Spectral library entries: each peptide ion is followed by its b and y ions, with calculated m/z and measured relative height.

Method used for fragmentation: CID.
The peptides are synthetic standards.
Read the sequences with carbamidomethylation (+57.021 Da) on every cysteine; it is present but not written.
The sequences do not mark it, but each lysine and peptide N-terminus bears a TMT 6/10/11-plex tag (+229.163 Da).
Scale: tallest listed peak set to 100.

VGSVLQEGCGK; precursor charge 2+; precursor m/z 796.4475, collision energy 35
<pre>
1263.656(67.0%) y10
1216.619(11.0%) b10
1206.635(13.0%) y9
1159.598(13.0%) b9
1119.603(27.0%) y8
1020.535(61.0%) y7
999.567(11.0%) b8
942.546(59.0%) b7
907.451(39.0%) y6
813.503(37.0%) b6
779.392(52.0%) y5
685.445(54.0%) b5
650.349(100.0%) y4
632.332(2.0%) y10^2
593.328(15.0%) y3
572.361(49.0%) b4
510.771(1.0%) y7^2
473.292(51.0%) b3
433.297(19.0%) y2
386.260(10.0%) b2
376.276(18.0%) y1
329.239(22.0%) b1
</pre>

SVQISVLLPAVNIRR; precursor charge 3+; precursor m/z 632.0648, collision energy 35
<pre>
1069.682(17.0%) b8
1051.673(4.0%) y9
956.598(39.0%) b7
938.589(8.0%) y8
860.538(72.0%) b14^2
843.514(44.0%) b6
825.505(100.0%) y7
789.496(24.0%) y14^2
744.445(48.0%) b5
739.962(10.0%) y13^2
728.453(10.0%) y6
675.933(7.0%) y12^2
657.415(18.0%) y5
619.390(5.0%) y11^2
575.875(12.0%) y10^2
558.347(9.0%) y4
544.329(31.0%) b3
526.340(9.0%) y9^2
469.798(9.0%) y8^2
444.304(3.0%) y3
416.271(11.0%) b2
413.256(34.0%) y7^2
331.220(3.0%) y2
317.202(5.0%) b1
279.677(2.0%) y4^2
</pre>

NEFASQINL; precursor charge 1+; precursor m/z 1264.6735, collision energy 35
<pre>
1133.579(21.0%) b8
1019.536(79.0%) b7
906.452(100.0%) b6
778.393(33.0%) b5
691.361(50.0%) b4
645.357(1.0%) y6
620.324(41.0%) b3
473.256(34.0%) b2
</pre>

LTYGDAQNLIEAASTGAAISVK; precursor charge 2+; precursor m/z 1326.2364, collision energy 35
<pre>
1988.086(3.0%) y18
1977.013(9.0%) b18
1905.976(10.0%) b17
1873.059(38.0%) y17
1834.938(3.0%) b16
1802.022(7.0%) y16
1777.917(2.0%) b15
1676.869(6.0%) b14
1673.964(14.0%) y15
1589.837(28.0%) b13
1559.921(12.0%) y14
1518.800(29.0%) b12
1447.763(50.0%) b11
1446.837(31.0%) y13
1333.752(16.0%) y12
1205.636(90.0%) b9
1204.710(51.0%) y11
1133.673(36.0%) y10
1092.552(35.0%) b8
1062.636(46.0%) y9
978.509(25.0%) b7
975.604(20.0%) y8
874.556(25.0%) y7
850.451(13.0%) b6
817.534(7.0%) y6
780.464(19.0%) y14^2
779.414(100.0%) b5
746.497(18.0%) y5
675.460(15.0%) y4
664.387(8.0%) b4
607.365(7.0%) b3
562.376(43.0%) y3
475.344(9.0%) y2
444.302(7.0%) b2
376.276(7.0%) y1
</pre>

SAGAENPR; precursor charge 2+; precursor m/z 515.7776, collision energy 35
<pre>
856.436(23.1%) b7
759.383(100.0%) b6
714.353(30.8%) y7
645.341(92.3%) b5
643.316(23.1%) y6
445.261(30.8%) b3
388.239(23.1%) b2
386.215(53.9%) y3
317.202(15.4%) b1
272.172(23.1%) y2
175.119(23.1%) y1
</pre>

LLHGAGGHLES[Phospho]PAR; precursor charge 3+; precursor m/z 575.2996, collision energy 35
<pre>
835.499(2.0%) b7
775.390(2.0%) b13^2
752.334(2.0%) y6
607.846(2.0%) b10^2
593.397(2.0%) b3
543.325(100.0%) b9^2
486.782(8.0%) b8^2
456.338(2.0%) b2
343.209(7.0%) y3
325.713(1.0%) b4^2
</pre>

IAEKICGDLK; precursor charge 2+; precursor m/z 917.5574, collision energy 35
<pre>
1491.860(11.0%) y9
1458.839(16.0%) b9
1420.823(6.0%) y8
1345.755(100.0%) b8
1291.781(8.0%) y7
1173.707(4.0%) b6
1013.676(9.0%) b5
934.523(7.0%) y6
900.592(45.0%) b4
821.439(17.0%) y5
746.434(17.0%) y9^2
729.923(6.0%) b9^2
710.915(6.0%) y8^2
673.381(33.0%) b8^2
661.408(9.0%) y4
646.394(13.0%) y7^2
615.868(5.0%) b7^2
604.387(1.0%) y3
587.357(5.0%) b6^2
543.334(5.0%) b3
489.360(81.0%) y2
414.291(3.0%) b2
376.276(31.0%) y1
343.254(8.0%) b1
</pre>

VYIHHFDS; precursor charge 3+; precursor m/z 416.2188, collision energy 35
<pre>
742.445(10.5%) b4
642.263(7.9%) y5
605.386(5.3%) b3
571.303(100.0%) b7^2
513.790(15.8%) b6^2
505.204(5.3%) y4
492.302(15.8%) b2
440.256(50.0%) b5^2
378.177(7.9%) y6^2
371.726(7.9%) b4^2
368.145(5.3%) y3
329.239(2.6%) b1
221.077(5.3%) y2
</pre>